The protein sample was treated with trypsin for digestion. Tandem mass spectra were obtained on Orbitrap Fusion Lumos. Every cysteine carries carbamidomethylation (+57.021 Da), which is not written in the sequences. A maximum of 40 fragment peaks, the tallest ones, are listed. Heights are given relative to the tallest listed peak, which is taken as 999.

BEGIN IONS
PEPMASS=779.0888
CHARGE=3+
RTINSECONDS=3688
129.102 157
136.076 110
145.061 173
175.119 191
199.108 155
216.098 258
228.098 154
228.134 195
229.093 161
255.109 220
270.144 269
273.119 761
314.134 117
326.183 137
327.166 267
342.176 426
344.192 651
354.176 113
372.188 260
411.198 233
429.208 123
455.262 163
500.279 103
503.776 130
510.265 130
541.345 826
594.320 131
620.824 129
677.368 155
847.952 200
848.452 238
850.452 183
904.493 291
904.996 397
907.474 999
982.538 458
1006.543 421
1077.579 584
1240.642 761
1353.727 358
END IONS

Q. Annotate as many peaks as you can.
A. 175.12 y1 +R, 541.35 y5, 850.45 y8 +GHD, 907.47 y9 +G, 1006.54 y10 +V, 503.78 y10++, 1077.58 y11 +A, 1240.64 y12 +Y, 620.82 y12++, 1353.73 y13 +L, 677.37 y13++, 847.95 y16++ +NNL, 904.49 y17++ +L, 145.06 b2 +SG, 216.10 b3 +A, 273.12 b4 +G, 372.19 b5 +V, 429.21 b6 +G, 982.54 b11, 255.11 b4-H2O, 354.18 b5-H2O, 411.20 b6-H2O, 510.27 b7-H2O, 344.19 a5, 228.13 int. LN, 229.09 int. NN, 342.18 int. LNN, 455.26 int. LNNL, 136.08 immonium Y, 848.45 y16++ 13C, 905.00 y17++ 13C

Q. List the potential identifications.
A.
* SGAGVGVLNNLLYAVGGHDGPLVR, near certain, 99%

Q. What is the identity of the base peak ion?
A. Identity of m/z 907.474: y9 - the last 9 residues (GGHDGPLVR), charge 1+.

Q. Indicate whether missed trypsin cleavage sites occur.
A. Missed cleavages: none.

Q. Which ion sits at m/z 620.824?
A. The signal at m/z 620.824 is annotated y12++: the last 12 residues (YAVGGHDGPLVR), charge 2+.

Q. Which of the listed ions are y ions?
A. y1, y5, y8, y9, y10, y11, y12, y13, y16 and y17.